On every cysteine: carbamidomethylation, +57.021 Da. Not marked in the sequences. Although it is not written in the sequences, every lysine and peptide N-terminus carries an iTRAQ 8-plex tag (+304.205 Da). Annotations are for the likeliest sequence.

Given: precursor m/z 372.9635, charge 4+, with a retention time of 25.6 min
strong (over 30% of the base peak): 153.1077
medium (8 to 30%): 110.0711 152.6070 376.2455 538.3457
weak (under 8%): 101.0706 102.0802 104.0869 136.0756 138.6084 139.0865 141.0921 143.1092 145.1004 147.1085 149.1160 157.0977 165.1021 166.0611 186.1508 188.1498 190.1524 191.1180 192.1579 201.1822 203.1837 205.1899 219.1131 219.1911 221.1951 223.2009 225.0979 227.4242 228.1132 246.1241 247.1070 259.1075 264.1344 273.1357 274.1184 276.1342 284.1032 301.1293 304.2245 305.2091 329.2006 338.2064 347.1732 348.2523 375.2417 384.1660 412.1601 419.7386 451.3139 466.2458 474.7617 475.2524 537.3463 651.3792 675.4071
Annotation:
451.3139,y1 +K
538.3457,y2 +S
675.4071,y3 +H
338.2064,y3^2+
419.7386,y4^2+ +Y
376.2455,b1 +A
651.3792,b3 +FQ
329.2006,y3-H2O^2+
474.7617,y5-H2O^2+
475.2524,y5-NH3^2+
348.2523,a1
101.0706,Imm-Q
110.0711,Imm-H
136.0756,Imm-Y
305.2091,cleaved tag
Call: AFQYHSK
How sure: firm
Modifications: only the fixed ones | Molecular formula: C55[13C]14H105N17[15N]2O17 | Matched intensity: 30% | Taxon: Capra hircus | Residues whose order the peaks leave open: F2-Q3

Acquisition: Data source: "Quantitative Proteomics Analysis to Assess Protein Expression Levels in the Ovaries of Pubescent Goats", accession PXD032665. Sample source (organism): Capra hircus. The sample: strain: Anhui white goat; material: ovary; itraq mix: prepubertal and pubertal ovaries. Digest: trypsin. Tandem mass spectra were obtained on Q Exactive HF.